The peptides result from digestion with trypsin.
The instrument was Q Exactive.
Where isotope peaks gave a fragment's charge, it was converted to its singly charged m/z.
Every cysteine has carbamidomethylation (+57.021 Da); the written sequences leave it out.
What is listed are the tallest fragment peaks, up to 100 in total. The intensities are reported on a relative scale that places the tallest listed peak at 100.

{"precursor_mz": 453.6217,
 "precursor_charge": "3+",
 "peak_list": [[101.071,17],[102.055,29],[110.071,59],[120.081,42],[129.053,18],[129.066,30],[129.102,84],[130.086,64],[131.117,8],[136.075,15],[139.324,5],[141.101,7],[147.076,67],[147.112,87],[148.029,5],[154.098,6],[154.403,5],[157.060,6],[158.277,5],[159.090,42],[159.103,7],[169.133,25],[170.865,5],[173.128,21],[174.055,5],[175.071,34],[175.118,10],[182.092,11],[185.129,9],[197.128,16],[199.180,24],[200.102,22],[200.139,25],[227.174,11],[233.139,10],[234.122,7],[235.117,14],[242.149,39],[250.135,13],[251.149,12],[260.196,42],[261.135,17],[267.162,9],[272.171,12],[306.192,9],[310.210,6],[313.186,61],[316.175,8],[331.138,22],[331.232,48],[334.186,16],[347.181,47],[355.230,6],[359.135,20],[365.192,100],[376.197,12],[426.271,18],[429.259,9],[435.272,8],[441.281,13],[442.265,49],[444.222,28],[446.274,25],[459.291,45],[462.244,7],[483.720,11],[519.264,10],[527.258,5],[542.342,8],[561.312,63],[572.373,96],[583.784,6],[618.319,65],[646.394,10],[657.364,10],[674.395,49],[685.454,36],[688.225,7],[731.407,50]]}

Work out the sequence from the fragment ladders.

The precursor ion (m/z 453.6217, charge 3+) has a neutral mass of 1357.843 Da.

The y series goes from the C-terminus, and its starting value is water plus a proton (19.018):
y1 147.112: +128.094 = K
y2 260.196: +113.084 = L/I
y3 331.232: +71.036 = A
y4 459.291: +128.059 = Q
y5 572.373: +113.082 = L/I
y6 685.454: +113.081 = L/I
From the final y ion to the whole peptide (MH+): 673.40 = an open gap

b series, reading in from the N-terminus, initial value a proton (1.007):
b 365.192: +364.185 = an open gap
b 462.244: +97.052 = P
b 561.312: +99.068 = V
b 674.395: +113.083 = L/I

Partial sequence: <364.185>PVLLLQALK. Mass does not tell L from I, so L stands for either.

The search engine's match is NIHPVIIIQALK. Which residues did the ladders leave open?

364.185 Da is NIH, whose residues add up to 364.186.
Total: 1357.845 Da calculated, 1357.843 Da from the precursor.

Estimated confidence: 0.99
Annotation: 147.11 is y_1, 260.20 is y_2, 331.23 is y_3, 459.29 is y_4, 572.37 is y_5, 685.45 is y_6, 365.19 is b_3, 462.24 is b_4, 561.31 is b_5, 674.40 is b_6, 129.10 is y_1-H2O, 130.09 is y_1-NH3, 441.28 is y_4-H2O, 442.27 is y_4-NH3, 347.18 is b_3-H2O, 657.36 is b_6-NH3, 200.14 is a_2, 169.13 is internal-PV-CO, 185.13 is internal-AL, 197.13 is internal-PV, 199.18 is internal-II-CO, 200.10 is internal-QA, 227.17 is internal-II, 235.12 is internal-HP, 242.15 is internal-IQ, 251.15 is internal-IH, 310.21 is internal-PVI, 313.19 is internal-IQA, 334.19 is internal-HPV, 355.23 is internal-IIQ, 426.27 is internal-IIQA, 101.07 is imm. Q, 110.07 is imm. H